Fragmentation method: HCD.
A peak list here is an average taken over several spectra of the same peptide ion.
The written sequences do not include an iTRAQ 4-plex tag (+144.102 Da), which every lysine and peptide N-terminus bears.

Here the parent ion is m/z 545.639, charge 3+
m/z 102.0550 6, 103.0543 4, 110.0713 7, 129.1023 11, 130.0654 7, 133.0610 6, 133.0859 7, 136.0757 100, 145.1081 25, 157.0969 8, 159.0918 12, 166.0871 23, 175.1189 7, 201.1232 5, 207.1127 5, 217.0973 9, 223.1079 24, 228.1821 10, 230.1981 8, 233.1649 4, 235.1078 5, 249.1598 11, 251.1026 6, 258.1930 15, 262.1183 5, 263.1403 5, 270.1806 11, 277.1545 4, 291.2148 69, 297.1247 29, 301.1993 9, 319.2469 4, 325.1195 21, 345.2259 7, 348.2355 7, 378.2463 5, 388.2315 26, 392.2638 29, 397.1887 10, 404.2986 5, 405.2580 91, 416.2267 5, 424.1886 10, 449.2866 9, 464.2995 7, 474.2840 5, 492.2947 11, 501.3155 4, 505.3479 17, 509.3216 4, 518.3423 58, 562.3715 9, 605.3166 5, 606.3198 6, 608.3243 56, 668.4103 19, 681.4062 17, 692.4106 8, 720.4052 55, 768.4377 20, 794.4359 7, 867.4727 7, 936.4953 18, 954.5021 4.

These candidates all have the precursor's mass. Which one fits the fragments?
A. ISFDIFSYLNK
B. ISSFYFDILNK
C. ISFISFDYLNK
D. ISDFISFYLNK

Which one? A, ISFDIFSYLNK. Matched b and y fragment ions: 11 for A, 5 for B, 9 for C and 8 for D.

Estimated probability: 0.99
Fragment ions: 136.08 is imm(Y); 405.26 is y2; 291.21 is y1; 518.34 is y3; 720.41 is b5; 388.23 is y2-NH3; 145.11 is whole tag; 223.11 is SY-CO internal; 768.44 is y5; 936.50 is b7-H2O; 681.41 is y4; 258.19 is b1; 249.16 is YL-CO internal; 492.29 is b3; 217.10 is SF-H2O internal; 692.41 is a5; 230.20 is a1; 464.30 is a3; 867.47 is b6; 345.23 is b2; 251.10 is SY internal; 207.11 is SF-CO internal; 235.11 is SF internal; 474.28 is b3-H2O; 501.32 is y3-NH3; 277.15 is YL internal; 954.50 is b7